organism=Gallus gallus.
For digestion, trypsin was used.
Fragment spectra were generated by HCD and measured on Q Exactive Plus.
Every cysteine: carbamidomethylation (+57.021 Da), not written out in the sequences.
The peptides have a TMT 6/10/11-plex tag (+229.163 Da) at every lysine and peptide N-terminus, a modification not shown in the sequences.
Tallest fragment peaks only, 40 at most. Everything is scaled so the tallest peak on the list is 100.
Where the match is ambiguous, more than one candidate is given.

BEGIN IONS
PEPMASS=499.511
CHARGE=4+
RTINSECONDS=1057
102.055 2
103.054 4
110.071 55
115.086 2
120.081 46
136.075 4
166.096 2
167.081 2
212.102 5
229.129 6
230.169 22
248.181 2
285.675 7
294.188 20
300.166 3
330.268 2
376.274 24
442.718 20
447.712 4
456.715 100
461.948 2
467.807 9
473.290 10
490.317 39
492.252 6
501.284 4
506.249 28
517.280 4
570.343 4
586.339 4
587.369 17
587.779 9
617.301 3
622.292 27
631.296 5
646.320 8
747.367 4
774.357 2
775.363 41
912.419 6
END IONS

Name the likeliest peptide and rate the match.
#1 ASEEEHVYSFPNK, 99%

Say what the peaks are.
102.055  imm(E)
110.071  imm(H)
120.081  imm(F)
136.075  imm(Y)
212.102  internal PN
230.169  intact tag
285.675  y3-NH3^2
294.188  y3^2
376.274  y1
447.712  b6-H2O^2
456.715  b6^2
473.290  y2-NH3
490.317  y2
506.249  b7^2
517.280  b3
570.343  y3-NH3
587.369  y3
587.779  b8^2
622.292  b9-H2O^2
631.296  b9^2
646.320  b4
747.367  a5
775.363  b5
912.419  b6

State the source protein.
Paxillin (PXN, P49024), residues 111 to 123.

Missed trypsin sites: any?
Count: 0.

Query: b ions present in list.
b3, b4, b5, b6, b7, b8 and b9.